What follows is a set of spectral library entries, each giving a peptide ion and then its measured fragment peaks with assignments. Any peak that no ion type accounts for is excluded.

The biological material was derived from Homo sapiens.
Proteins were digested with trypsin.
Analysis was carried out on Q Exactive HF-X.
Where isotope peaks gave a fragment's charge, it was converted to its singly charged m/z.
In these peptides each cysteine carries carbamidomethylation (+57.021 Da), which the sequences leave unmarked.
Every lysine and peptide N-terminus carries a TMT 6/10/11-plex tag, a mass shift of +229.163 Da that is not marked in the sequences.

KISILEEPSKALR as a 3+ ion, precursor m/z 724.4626
1. peak_mz: 230.171 | ab: 1000 | label: intact tag
2. peak_mz: 900.584 | ab: 938 | label: y6
3. peak_mz: 175.119 | ab: 555 | label: y1
4. peak_mz: 787.546 | ab: 540 | label: b3
5. peak_mz: 1142.758 | ab: 493 | label: b6
6. peak_mz: 872.635 | ab: 365 | label: a4
7. peak_mz: 1029.628 | ab: 360 | label: y7
8. peak_mz: 1013.714 | ab: 353 | label: b5
9. peak_mz: 587.430 | ab: 303 | label: b1
10. peak_mz: 900.631 | ab: 282 | label: b4
11. peak_mz: 1271.805 | ab: 280 | label: b7
12. peak_mz: 1158.670 | ab: 162 | label: y8
13. peak_mz: 1471.871 | ab: 162 | label: y11
14. peak_mz: 700.513 | ab: 149 | label: b2
15. peak_mz: 883.558 | ab: 145 | label: y6-NH3
16. peak_mz: 672.519 | ab: 135 | label: a2
17. peak_mz: 559.435 | ab: 118 | label: a1
18. peak_mz: 1243.806 | ab: 102 | label: a7
19. peak_mz: 1114.762 | ab: 87 | label: a6
20. peak_mz: 759.551 | ab: 85 | label: a3
21. peak_mz: 1384.840 | ab: 64 | label: y10
22. peak_mz: 1884.183 | ab: 62 | label: b11
23. peak_mz: 1011.618 | ab: 59 | label: y7-H2O
24. peak_mz: 1813.145 | ab: 58 | label: b10
25. peak_mz: 288.204 | ab: 54 | label: y2
26. peak_mz: 112.087 | ab: 51 | label: R-NH3 immonium
27. peak_mz: 158.093 | ab: 51 | label: y1-NH3
Match confidence: 0.99

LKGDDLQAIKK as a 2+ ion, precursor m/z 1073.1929
1. peak_mz: 2145.385 | ab: 1000 | label: p
2. peak_mz: 230.171 | ab: 202 | label: intact tag
3. peak_mz: 987.589 | ab: 98 | label: b5
4. peak_mz: 1158.800 | ab: 87 | label: y6
5. peak_mz: 733.535 | ab: 67 | label: y2
6. peak_mz: 872.563 | ab: 65 | label: b4
7. peak_mz: 1273.827 | ab: 53 | label: y7
8. peak_mz: 376.276 | ab: 53 | label: y1
9. peak_mz: 1770.113 | ab: 50 | label: b10
10. peak_mz: 1803.135 | ab: 48 | label: y10
11. peak_mz: 1299.770 | ab: 41 | label: b8
12. peak_mz: 1228.732 | ab: 38 | label: b7
13. peak_mz: 1412.854 | ab: 34 | label: b9
14. peak_mz: 700.514 | ab: 33 | label: b2
15. peak_mz: 917.657 | ab: 31 | label: y4
16. peak_mz: 1445.875 | ab: 30 | label: y9
17. peak_mz: 846.620 | ab: 26 | label: y3
18. peak_mz: 343.255 | ab: 24 | label: b1
19. peak_mz: 315.260 | ab: 15 | label: a1
20. peak_mz: 1045.716 | ab: 14 | label: y5
21. peak_mz: 1100.676 | ab: 14 | label: b6
22. peak_mz: 1742.120 | ab: 14 | label: a10
23. peak_mz: 672.519 | ab: 12 | label: a2
Match confidence: 0.99

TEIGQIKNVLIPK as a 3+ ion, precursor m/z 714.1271
1. peak_mz: 230.171 | ab: 1000 | label: intact tag
2. peak_mz: 473.330 | ab: 954 | label: y2
3. peak_mz: 1554.967 | ab: 383 | label: b10
4. peak_mz: 1441.883 | ab: 301 | label: b9
5. peak_mz: 1342.813 | ab: 284 | label: b8
6. peak_mz: 376.277 | ab: 279 | label: y1
7. peak_mz: 460.262 | ab: 175 | label: b2
8. peak_mz: 1413.891 | ab: 142 | label: a9
9. peak_mz: 1668.055 | ab: 134 | label: b11
10. peak_mz: 758.427 | ab: 111 | label: b5
11. peak_mz: 1228.771 | ab: 108 | label: b7
12. peak_mz: 586.414 | ab: 98 | label: y3
13. peak_mz: 331.219 | ab: 76 | label: b1
14. peak_mz: 102.055 | ab: 74 | label: E immonium
15. peak_mz: 871.511 | ab: 74 | label: b6
16. peak_mz: 1314.826 | ab: 72 | label: a8
17. peak_mz: 1526.974 | ab: 72 | label: a10
18. peak_mz: 573.347 | ab: 64 | label: b3
19. peak_mz: 699.498 | ab: 57 | label: y4
20. peak_mz: 1200.776 | ab: 46 | label: a7
21. peak_mz: 101.071 | ab: 45 | label: Q immonium
22. peak_mz: 303.224 | ab: 45 | label: a1
23. peak_mz: 1269.872 | ab: 44 | label: y7
Match confidence: 0.99